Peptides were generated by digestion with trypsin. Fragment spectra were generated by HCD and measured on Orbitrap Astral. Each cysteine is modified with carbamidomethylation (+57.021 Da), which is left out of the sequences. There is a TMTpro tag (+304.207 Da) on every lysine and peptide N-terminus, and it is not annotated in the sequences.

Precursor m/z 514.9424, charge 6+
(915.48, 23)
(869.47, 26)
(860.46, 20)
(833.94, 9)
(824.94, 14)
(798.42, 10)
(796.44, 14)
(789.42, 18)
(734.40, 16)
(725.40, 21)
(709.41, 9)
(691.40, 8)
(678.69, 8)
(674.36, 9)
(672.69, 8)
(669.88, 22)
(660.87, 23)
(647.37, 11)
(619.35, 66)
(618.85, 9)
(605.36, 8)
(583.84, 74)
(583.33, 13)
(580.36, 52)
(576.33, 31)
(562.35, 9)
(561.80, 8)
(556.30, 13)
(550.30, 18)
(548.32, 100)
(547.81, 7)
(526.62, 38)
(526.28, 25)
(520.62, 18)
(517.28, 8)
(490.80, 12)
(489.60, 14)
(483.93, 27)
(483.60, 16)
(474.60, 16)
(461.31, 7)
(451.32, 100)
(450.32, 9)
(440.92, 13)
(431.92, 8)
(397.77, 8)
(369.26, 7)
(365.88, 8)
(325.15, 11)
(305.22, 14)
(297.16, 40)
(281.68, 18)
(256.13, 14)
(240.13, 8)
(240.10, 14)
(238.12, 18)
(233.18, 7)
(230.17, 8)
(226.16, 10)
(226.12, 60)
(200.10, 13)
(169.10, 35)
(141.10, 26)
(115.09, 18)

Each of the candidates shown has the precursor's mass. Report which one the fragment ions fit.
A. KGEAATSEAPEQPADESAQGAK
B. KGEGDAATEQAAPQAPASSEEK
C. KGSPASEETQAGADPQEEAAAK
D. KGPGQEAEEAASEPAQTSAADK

Candidate B, KGEGDAATEQAAPQAPASSEEK.

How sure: almost certain, 99%
Fragment matches: 141.10 internal-AP-CO; 169.10 internal-AP; 200.10 internal-QA; 226.12 internal-PQ; 226.16 y1(2+); 238.12 internal-PAS-H2O; 240.13 internal-AAP; 256.13 internal-PAS; 281.68 y2-H2O(2+); 297.16 internal-APQ; 305.22 whole tag; 369.26 b1(2+); 397.77 b2(2+); 451.32 y1; 490.80 b4(2+); 517.28 y7-H2O(2+); 526.28 y7(2+); 548.32 b5(2+); 561.80 y8(2+); 562.35 y2-H2O; 580.36 y2; 583.84 b6(2+); 619.35 b7(2+); 660.87 b8-H2O(2+); 669.88 b8(2+); 674.36 y10(2+); 691.40 y3-H2O; 709.41 y3; 725.40 b9-H2O(2+); 734.40 b9(2+); 789.42 b10-H2O(2+); 796.44 y4; 798.42 b10(2+); 824.94 b11-H2O(2+); 833.94 b11(2+); 860.46 b12-H2O(2+); 869.47 b12(2+)